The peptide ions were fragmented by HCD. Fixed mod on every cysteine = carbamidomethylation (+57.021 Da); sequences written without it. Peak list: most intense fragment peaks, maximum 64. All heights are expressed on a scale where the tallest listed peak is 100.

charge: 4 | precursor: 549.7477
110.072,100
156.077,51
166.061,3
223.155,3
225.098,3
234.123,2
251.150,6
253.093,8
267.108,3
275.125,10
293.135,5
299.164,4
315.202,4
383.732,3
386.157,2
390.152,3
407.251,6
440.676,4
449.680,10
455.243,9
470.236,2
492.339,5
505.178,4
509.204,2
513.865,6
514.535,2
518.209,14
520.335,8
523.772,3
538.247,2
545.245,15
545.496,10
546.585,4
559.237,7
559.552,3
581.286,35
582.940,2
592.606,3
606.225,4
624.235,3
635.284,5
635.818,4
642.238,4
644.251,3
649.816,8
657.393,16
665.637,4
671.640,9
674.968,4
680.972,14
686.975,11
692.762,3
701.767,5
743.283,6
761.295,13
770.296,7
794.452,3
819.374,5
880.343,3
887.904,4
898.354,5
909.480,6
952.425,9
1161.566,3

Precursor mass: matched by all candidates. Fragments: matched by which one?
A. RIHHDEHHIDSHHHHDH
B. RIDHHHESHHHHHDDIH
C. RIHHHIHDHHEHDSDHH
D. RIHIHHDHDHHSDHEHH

D, which is RIHIHHDHDHHSDHEHH.

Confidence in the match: confident, 99%
Annotated peaks: 110.072 = immonium H, 156.077 = y1+, 223.155 = internal IH-CO, 225.098 = internal HS, 251.150 = internal IH, 253.093 = internal HD, 267.108 = internal HE, 275.125 = y2-H2O+, 293.135 = y2+, 390.152 = internal HHD, 407.251 = b3+, 440.676 = y7-H2O++, 449.680 = y7++, 455.243 = b7++, 492.339 = a4+, 505.178 = internal HDHD, 509.204 = y8-H2O++, 513.865 = y12+++, 518.209 = y8++, 520.335 = b4+, 523.772 = b8++, 545.245 = p-H2O++++, 545.496 = p-NH3++++, 546.585 = b13+++, 559.237 = y4+, 559.552 = y13+++, 581.286 = b9++, 635.284 = b15+++, 644.251 = y10++, 649.816 = b10++, 657.393 = b5+, 680.972 = b16+++, 692.762 = y11-H2O++, 701.767 = y11++, 743.283 = y6-H2O+, 761.295 = y6+, 770.296 = y12++, 794.452 = b6+, 819.374 = b13++, 880.343 = y7-H2O+, 887.904 = b14++, 898.354 = y7+, 909.480 = b7+, 952.425 = b15++, 1161.566 = b9+